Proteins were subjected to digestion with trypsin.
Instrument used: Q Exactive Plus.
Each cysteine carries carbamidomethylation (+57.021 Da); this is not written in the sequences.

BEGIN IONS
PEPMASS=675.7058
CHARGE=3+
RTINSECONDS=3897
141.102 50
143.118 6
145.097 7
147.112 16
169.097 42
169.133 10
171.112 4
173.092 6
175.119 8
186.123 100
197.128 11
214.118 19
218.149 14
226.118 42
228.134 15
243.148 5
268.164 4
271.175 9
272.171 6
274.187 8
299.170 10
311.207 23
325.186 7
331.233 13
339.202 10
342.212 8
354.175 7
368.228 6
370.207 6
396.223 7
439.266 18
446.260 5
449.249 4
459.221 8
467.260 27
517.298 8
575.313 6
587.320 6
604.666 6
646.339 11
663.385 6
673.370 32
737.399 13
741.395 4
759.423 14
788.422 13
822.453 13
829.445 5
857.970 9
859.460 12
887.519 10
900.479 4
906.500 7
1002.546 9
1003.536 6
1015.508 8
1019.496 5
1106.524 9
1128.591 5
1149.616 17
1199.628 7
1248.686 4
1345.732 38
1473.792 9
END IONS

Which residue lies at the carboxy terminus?
K, lysine.

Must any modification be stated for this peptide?
No, nothing to report.

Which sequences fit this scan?
1) NVPAGLGAPVFDKLEADLAK	0.99

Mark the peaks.
* 186.12 = a2
* 141.10 = PA-CO internal
* 226.12 = PAG internal
* 169.10 = PA internal
* 1345.73 = y12
* 673.37 = y12++
* 467.26 = PAGLGA internal
* 214.12 = b2
* 1149.62 = y10
* 147.11 = y1
* 228.13 = GLG internal
* 759.42 = y7
* 218.15 = y2
* 331.23 = y3
* 822.45 = y16++
* 737.40 = y14++
* 859.46 = b10-NH3
* 197.13 = VP internal
* 646.34 = y6
* 169.13 = VP-CO internal
* 887.52 = y8
* 299.17 = AGLG internal
* 339.20 = PAGL internal
* 1002.55 = y9
* 857.97 = y17++
* 1473.79 = y14
* 517.30 = y5
* 459.22 = PVFD internal
* 396.22 = PAGLG internal
* 325.19 = VPAG internal
* 906.50 = y18++
* 604.67 = y18+++
* 587.32 = PVFDK internal
* 143.12 = GL-CO internal
* 575.31 = y10++
* 446.26 = y4
* 171.11 = GL internal
* 1248.69 = y11
* 268.16 = VPA internal